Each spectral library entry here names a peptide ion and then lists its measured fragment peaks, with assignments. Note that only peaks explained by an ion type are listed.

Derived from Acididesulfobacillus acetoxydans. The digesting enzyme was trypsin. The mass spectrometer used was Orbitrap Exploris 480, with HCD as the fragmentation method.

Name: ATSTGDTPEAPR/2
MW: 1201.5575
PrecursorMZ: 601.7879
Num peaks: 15
112.088 111 immonium R-NH3
145.098 263 a2
155.083 403 b2-H2O
173.093 296 b2
175.120 318 y1
242.116 157 b3-H2O
272.173 999 y2
327.169 627 y6-NH3++
343.212 111 y3
569.310 845 y5
670.356 578 y6
785.377 234 y7
842.404 741 y8
943.454 372 y9
1030.479 485 y10
Assignment confidence: 99%

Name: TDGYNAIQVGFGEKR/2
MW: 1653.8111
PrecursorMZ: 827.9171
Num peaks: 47
120.082 34 immonium F
136.077 127 immonium Y
175.120 153 y1
186.088 49 int. NA
193.098 66 int. GY-CO
217.083 136 b2
221.094 31 int. GY
274.105 224 b3
278.115 35 int. YN
303.217 135 y2
335.136 67 int. GYN
391.163 92 int. GFGE
406.175 99 int. GYNA
409.173 169 a4
437.171 50 b4
489.279 125 y4
533.205 40 b5-H2O
534.185 96 b5-NH3
551.215 42 b5
594.252 41 a6
604.238 125 b6-H2O
605.222 213 b6-NH3
609.839 102 y11++
622.251 220 b6
636.349 75 y5
693.371 720 y6
707.345 54 a7
717.322 42 b7-H2O
718.311 54 b7-NH3
719.881 181 y13++
720.379 216 y13++ iso1
735.329 85 b7
777.392 46 y14++
792.439 453 y7
818.910 70 parent-H2O++
819.406 150 parent-NH3++
819.906 170 parent-NH3++ iso1
845.386 37 b8-H2O
863.403 43 b8
902.488 54 y8-H2O
903.475 128 y8-NH3
920.501 999 y8
1016.555 37 y9-NH3
1033.582 540 y9
1104.618 325 y10
1201.639 44 y11-NH3
1218.665 264 y11
Assignment confidence: 99%

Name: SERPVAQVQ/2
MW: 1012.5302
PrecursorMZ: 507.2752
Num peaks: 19
101.072 133 immonium Q
102.055 34 immonium E
129.114 30 immonium R
130.051 364 y1-NH3
147.077 785 y1
189.087 31 a2
229.118 36 y2-NH3
246.146 286 y2
320.674 66 b6++
373.184 99 b3
376.194 24 b7-NH3++
384.707 104 b7++
434.240 24 b8++
541.314 65 a5
569.308 145 b5
640.345 326 b6
768.404 999 b7
839.479 512 a8
867.472 343 b8
Assignment confidence: 98%

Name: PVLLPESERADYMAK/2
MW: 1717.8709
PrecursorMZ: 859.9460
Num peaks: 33
129.103 108 y1-H2O
130.087 41 y1-NH3
136.077 21 immonium Y
147.114 69 y1
169.134 294 a2
197.130 497 b2
199.180 21 int. LL-CO
213.161 19 int. VL
218.151 88 y2
227.176 19 int. LL
310.214 863 b3
349.195 48 y3
395.302 147 a4
423.300 177 b4
512.257 116 y4
648.802 94 y11++
677.343 20 b12-NH3++
685.857 21 b12++
705.346 86 y12++
705.847 89 y12++ iso1
761.892 91 y13++
850.938 27 parent-H2O++
851.432 34 parent-NH3++
854.435 24 y7
1199.555 48 y10
1207.644 75 b11
1278.588 50 y11-H2O
1279.598 63 y11-H2O iso1
1296.595 999 y11
1370.722 32 b12
1409.690 132 y12
1501.741 42 b13
1522.771 112 y13
Assignment confidence: 99%